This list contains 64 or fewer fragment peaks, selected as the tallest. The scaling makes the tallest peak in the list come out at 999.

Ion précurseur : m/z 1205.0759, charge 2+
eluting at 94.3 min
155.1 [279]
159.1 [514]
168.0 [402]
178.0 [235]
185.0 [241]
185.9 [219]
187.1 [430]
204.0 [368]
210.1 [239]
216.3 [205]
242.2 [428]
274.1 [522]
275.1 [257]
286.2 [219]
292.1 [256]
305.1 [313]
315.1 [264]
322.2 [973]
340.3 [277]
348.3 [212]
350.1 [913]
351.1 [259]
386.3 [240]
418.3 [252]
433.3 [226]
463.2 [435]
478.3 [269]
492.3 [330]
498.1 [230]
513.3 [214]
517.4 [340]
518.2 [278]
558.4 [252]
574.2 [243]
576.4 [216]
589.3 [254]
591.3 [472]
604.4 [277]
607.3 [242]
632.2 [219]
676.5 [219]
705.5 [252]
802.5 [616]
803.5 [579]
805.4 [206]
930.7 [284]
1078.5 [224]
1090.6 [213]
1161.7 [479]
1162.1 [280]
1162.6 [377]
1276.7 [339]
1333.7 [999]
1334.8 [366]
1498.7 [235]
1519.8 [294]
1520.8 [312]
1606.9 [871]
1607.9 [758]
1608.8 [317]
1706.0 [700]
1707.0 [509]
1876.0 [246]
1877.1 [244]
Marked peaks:
705.5 y(6)
802.5 y(7)
930.7 y(9)
1090.6 y(10)
1161.7 y(11)
1276.7 y(12)
1333.7 y(13)
1519.8 y(14)
1606.9 y(15)
1706.0 y(16)
1876.0 y(18)
350.1 b(2)
463.2 b(3)
322.2 a(2)
676.5 a(6)
591.3 y(5) or b(5)
351.1 b(2) iso1
1334.8 y(13) iso1
1520.8 y(14) iso1
1707.0 y(16) iso1
1877.1 y(18) iso1
Hits: {"WYLAGIVSWGDAC[+57.0215]GAPNRPGVY": "99%"}
Elemental formula: C111H157N29O30S; Calculated mass: 2408.1372 Da; Mass error: +0.0 ppm; Intensity explained: 44%; Bonds covered: 13 of 21; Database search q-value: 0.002; Observed mass: 2408.137 Da; Residues whose order the peaks leave open: W1-Y2, G5-I6, G14-A15, N17-Y22

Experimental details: The sample was digested using trypsin. Fragmentation mode: HCD. The fragment scans are low resolution (about ±0.5 m/z).